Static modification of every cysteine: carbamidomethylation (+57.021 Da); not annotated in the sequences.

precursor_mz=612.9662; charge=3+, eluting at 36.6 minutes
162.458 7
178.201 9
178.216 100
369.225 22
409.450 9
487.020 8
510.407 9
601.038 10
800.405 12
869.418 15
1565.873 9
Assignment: RPK[+114.0429]EEDPATGTGDPPR
Confidence in the match: 60%
Observed mass: 1835.877 Da
What each peak is: 369.225 y3, 869.418 b6, 800.405 y8

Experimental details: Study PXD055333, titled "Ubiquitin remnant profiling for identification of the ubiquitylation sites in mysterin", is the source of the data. Sampled organism(s): Homo sapiens. Protease for the digest: trypsin. Spectra from Orbitrap Fusion Lumos, fragmentation method HCD.